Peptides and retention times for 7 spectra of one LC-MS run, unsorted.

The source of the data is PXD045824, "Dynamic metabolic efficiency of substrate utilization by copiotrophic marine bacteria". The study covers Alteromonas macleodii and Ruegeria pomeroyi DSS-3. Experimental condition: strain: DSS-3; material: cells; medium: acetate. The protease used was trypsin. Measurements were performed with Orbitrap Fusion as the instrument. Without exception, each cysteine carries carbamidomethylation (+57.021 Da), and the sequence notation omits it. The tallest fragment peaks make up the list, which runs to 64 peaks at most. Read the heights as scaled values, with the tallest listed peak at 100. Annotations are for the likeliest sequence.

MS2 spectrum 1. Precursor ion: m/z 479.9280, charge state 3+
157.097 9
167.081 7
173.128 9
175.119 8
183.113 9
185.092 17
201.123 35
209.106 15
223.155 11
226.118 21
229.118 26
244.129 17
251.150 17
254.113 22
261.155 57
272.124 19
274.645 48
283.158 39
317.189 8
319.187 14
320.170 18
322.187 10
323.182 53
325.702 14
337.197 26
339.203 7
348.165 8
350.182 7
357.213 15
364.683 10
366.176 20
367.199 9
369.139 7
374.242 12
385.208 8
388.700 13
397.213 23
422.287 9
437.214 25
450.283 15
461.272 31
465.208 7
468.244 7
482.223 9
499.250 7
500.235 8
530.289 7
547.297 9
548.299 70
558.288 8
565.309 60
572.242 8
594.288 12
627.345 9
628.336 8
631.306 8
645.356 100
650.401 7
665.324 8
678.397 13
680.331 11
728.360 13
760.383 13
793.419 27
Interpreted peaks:
261.16	y2 +NK
374.24	y3 +I
461.27	y4 +S
548.30	y5 +S
645.36	y6 +P
323.18	y6^2+
760.38	y7 +D
337.20	b3 +KAH
450.28	b4 +I
565.31	b5 +D
283.16	b5^2+
678.40	b6 +I
793.42	b7 +D
397.21	b7^2+
244.13	y2-NH3
357.21	y3-NH3
530.29	y5-H2O
627.35	y6-H2O
628.34	y6-NH3
183.11	b2-NH3
319.19	b3-H2O
320.17	b3-NH3
547.30	b5-H2O
274.65	b5-NH3^2+
388.70	b7-NH3^2+
422.29	a4
650.40	a6
157.10	internal PS-CO
167.08	internal PS-H2O
173.13	internal SI-CO
185.09	internal PS
201.12	internal SI
223.16	internal HI-CO
229.12	internal ID
251.15	internal HI
254.11	internal PSS-H2O
272.12	internal PSS
322.19	internal AHI
366.18	internal HID
385.21	internal PSSI
437.21	internal AHID
499.25	internal PSSIN
Interpretation: KAHIDIDPSSINK (0.99)
RT (min): 55.7

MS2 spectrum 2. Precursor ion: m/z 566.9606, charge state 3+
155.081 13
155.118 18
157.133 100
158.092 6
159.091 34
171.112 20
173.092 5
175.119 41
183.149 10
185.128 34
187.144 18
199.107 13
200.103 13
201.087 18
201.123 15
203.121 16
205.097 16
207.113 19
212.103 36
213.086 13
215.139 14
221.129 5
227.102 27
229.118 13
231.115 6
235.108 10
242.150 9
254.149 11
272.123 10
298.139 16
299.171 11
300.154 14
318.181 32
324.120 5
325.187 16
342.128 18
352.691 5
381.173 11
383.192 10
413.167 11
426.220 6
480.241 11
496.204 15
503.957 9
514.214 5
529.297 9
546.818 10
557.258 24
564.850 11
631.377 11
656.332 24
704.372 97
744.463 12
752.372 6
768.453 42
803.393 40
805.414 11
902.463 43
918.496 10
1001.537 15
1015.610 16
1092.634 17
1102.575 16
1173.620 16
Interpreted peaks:
175.12	y1 +R
426.22	y3 +NH
557.26	y4 +M
656.33	y5 +V
803.39	y6 +F
902.46	y7 +V
1001.54	y8 +V
1102.58	y9 +T
1173.62	y10 +A
185.13	b2 +AI
300.15	b3 +D
158.09	y1-NH3
205.10	y3-NH3^2+
805.41	y14-H2O^2+
157.13	a2
298.14	internal PEA
324.12	internal DPE-H2O
342.13	internal DPE
413.17	internal DPEA
Interpretation: AIDPEATVVFVMNHR (0.99)
RT (min): 115.9

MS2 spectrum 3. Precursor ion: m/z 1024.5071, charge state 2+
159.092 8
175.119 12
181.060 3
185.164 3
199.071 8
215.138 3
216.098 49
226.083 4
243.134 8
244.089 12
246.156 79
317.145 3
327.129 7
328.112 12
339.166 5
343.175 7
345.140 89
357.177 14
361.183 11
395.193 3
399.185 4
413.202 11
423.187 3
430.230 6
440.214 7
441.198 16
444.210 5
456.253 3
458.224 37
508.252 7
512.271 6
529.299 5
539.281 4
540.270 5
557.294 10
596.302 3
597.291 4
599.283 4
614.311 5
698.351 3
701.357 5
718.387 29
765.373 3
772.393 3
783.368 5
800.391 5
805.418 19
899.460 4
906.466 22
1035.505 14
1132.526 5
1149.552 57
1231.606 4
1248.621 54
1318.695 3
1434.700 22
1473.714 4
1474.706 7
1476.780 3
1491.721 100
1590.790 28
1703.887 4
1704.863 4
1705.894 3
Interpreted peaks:
175.12	y1 +R
246.16	y2 +A
361.18	y3 +D
508.25	y4 +F
718.39	y6 +PL
805.42	y7 +S
906.47	y8 +T
1035.51	y9 +E
1149.55	y10 +N
1248.62	y11 +V
1434.70	y12 +W
1491.72	y13 +G
1590.79	y14 +V
1703.89	y15 +L
216.10	b2 +TN
345.14	b3 +E
458.22	b4 +L
557.29	b5 +V
614.31	b6 +G
800.39	b7 +W
899.46	b8 +V
343.18	y3-H2O
701.36	y6-NH3
1132.53	y10-NH3
1473.71	y13-H2O
1474.71	y13-NH3
199.07	b2-NH3
327.13	b3-H2O
328.11	b3-NH3
440.21	b4-H2O
441.20	b4-NH3
539.28	b5-H2O
540.27	b5-NH3
596.30	b6-H2O
597.29	b6-NH3
783.37	b7-NH3
317.15	a3
430.23	a4
529.30	a5
772.39	a7
215.14	internal EL-CO
243.13	internal EL
339.17	internal NEL-H2O
357.18	internal NEL
444.21	internal VNET
159.09	imm. W
Interpretation: TNELVGWVNETSPLFDAR (0.99)
RT (min): 125.4

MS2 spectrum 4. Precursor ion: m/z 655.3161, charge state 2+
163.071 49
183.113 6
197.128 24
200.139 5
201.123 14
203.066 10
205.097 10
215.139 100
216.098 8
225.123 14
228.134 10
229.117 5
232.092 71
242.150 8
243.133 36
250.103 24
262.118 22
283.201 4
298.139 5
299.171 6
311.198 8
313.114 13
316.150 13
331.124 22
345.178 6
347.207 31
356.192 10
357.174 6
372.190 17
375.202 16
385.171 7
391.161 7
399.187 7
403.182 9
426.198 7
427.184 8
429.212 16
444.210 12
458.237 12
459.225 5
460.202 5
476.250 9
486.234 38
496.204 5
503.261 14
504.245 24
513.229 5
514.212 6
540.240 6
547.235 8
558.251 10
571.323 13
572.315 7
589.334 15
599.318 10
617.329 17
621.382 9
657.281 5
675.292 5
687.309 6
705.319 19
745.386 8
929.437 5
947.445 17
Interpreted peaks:
163.07	y2 +GS
250.10	y3 +S
243.13	b2 +EI
504.25	b5 +FGG
617.33	b6 +I
745.39	b7 +Q
947.45	b9 +SD
232.09	y3-H2O
345.18	y4-H2O
460.20	y5-H2O
547.24	y6-H2O
675.29	y7-H2O
225.12	b2-H2O
372.19	b3-H2O
429.21	b4-H2O
486.23	b5-H2O
599.32	b6-H2O
929.44	b9-H2O
215.14	a2
476.25	a5
589.33	a6
183.11	internal LS-H2O
201.12	internal LS
203.07	internal SD
205.10	internal FG
216.10	internal QS
228.13	internal GGI
229.12	internal DL
242.15	internal IQ
262.12	internal FGG
298.14	internal SDL-H2O
299.17	internal GIQ
313.11	internal QSD-H2O
316.15	internal SDL
331.12	internal QSD
356.19	internal GGIQ
375.20	internal IFGG
403.18	internal SDLS
444.21	internal IQSD
Interpretation: EIFGGIQSDLSGS (0.99)
RT (min): 101.7

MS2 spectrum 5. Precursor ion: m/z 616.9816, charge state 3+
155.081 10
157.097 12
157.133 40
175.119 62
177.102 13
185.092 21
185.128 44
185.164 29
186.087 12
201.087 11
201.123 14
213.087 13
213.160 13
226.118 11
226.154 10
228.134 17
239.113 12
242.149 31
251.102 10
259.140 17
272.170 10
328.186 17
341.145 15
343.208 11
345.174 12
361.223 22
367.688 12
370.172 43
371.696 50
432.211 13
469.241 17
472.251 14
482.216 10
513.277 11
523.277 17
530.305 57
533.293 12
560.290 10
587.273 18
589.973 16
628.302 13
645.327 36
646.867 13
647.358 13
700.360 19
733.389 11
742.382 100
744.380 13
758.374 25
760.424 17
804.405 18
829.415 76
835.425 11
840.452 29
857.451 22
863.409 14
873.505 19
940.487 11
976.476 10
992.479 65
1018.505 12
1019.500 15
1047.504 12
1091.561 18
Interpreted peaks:
175.12	y1 +R
530.31	y4 +QVQ
645.33	y5 +D
742.38	y6 +P
371.70	y6^2+
829.42	y7 +S
992.48	y8 +Y
1091.56	y9 +V
804.41	y14^2+
185.13	b2 +IA
242.15	b3 +G
758.37	b8
857.45	b9 +V
513.28	y4-NH3
628.30	y5-NH3
157.13	a2
157.10	internal PS-CO
185.09	internal PS
186.09	internal GQ
213.09	internal PD
228.13	internal QV
251.10	internal YS
341.15	internal PDQ
370.17	internal PSGQ
469.24	internal PSGQV
Interpretation: IAGFPSGQVYSPDQVQR (0.99)
RT (min): 84.2

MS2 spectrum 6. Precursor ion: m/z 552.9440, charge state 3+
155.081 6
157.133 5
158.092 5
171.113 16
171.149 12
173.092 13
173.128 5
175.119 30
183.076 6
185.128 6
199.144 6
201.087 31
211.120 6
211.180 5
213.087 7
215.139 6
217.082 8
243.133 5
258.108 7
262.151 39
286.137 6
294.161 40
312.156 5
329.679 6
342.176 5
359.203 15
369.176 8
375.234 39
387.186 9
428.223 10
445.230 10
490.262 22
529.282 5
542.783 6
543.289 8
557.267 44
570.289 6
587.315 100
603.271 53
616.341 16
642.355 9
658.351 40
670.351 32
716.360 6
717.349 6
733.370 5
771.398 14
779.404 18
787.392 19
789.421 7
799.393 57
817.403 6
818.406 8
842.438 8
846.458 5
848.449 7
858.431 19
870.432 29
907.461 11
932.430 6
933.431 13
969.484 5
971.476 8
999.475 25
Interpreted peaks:
175.12	y1 +R
375.23	y3 +TV
490.26	y4 +D
587.32	y5 +P
294.16	y5^2+
658.35	y6 +A
329.68	y6^2+
787.39	y7 +E
858.43	y8 +A
428.22	b4
557.27	b5 +E
670.35	b6 +L
799.39	b7 +E
870.43	b8 +A
999.48	b9 +E
158.09	y1-NH3
570.29	y5-NH3
211.12	b2-NH3
642.36	a6
771.40	a7
842.44	a8
971.48	a9
173.09	internal AE-CO
183.08	internal AE-H2O
201.09	internal AE
213.09	internal PD
215.14	internal EL-CO
217.08	internal DT
243.13	internal EL
369.18	internal AEAP
Interpretation: ARAEELEAEAPDTVR (0.99)
RT (min): 57.4

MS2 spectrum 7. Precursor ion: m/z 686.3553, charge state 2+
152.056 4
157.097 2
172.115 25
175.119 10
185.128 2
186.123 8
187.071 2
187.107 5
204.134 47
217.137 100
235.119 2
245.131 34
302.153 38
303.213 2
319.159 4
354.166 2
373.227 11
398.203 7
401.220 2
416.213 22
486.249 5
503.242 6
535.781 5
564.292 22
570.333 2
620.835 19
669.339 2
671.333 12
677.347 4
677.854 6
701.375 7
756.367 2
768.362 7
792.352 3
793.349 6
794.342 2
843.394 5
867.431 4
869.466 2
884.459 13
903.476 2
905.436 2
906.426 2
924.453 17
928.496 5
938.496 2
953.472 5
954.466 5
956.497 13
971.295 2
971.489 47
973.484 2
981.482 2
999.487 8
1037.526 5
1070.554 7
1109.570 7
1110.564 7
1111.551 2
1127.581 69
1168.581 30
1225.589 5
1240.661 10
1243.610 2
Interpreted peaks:
204.13	y2 +GK
319.16	y3 +D
416.21	y4 +P
503.24	y5 +S
671.33	y7 +PA
884.46	y9 +GR
971.49	y10 +S
486.25	y10^2+
1070.55	y11 +V
535.78	y11^2+
1127.58	y12 +G
564.29	y12^2+
1240.66	y13 +L
620.84	y13^2+
245.13	b2 +ML
302.15	b3 +G
401.22	b4 +V
701.38	b7 +SGR
869.47	b9 +PA
956.50	b10 +S
1168.58	b12 +PD
1225.59	b13 +G
186.12	y2-H2O
187.11	y2-NH3
398.20	y4-H2O
867.43	y9-NH3
953.47	y10-H2O
954.47	y10-NH3
1109.57	y12-H2O
1110.56	y12-NH3
938.50	b10-H2O
217.14	a2
373.23	a4
928.50	a10
677.35	parent-H2O^2+
157.10	internal GV
677.85	parent-H2O^2+ 13C
Interpretation: MLGVSGRPASPDGK (0.99)
RT (min): 50.8